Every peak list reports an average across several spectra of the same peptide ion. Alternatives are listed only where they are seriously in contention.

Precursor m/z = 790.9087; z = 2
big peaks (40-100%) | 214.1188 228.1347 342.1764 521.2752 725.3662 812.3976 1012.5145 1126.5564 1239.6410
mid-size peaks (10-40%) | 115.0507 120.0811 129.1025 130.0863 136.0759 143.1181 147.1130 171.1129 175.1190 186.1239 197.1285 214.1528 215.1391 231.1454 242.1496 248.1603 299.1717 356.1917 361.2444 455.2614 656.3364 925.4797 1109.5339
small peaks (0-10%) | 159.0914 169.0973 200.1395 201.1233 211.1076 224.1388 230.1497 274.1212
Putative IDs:
  (+43.01)-AVQLNSLSGFC(+57.02)LTK 0.99
Theoretical neutral mass: 1579.8028 Da; Matched intensity: 85%; Cleavages seen: 12 of 13; From protein: Adenylosuccinate synthetase (purA, P0A7D4); Residues: 319-332; Organism: Escherichia coli; Order taken from the database: G9-F10
Ion assignments: y1 at 147.1130, y2 at 248.1603, y3 at 361.2444, y4 at 521.2752, y6 at 725.3662, y7 at 812.3976, y8 at 925.4797, y9 at 1012.5145, y10 at 1126.5564, y11 at 1239.6410, b1 at 115.0507, b2 at 214.1188, b3 at 342.1764, b4 at 455.2614, b6 at 656.3364, y1-H2O at 129.1025, y1-NH3 at 130.0863, y2-H2O at 230.1497, y10-NH3 at 1109.5339, a2 at 186.1239, internal LT-H2O at 197.1285, internal VQ-CO at 200.1395, internal SL at 201.1233, internal QL-CO at 214.1528, internal LT at 215.1391, internal VQ at 228.1347, internal QL at 242.1496, internal C(+57.02)L at 274.1212, internal QLN at 356.1917, F immonium at 120.0811

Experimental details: The analysed material came from Escherichia coli. Precursor fragmentation: HCD.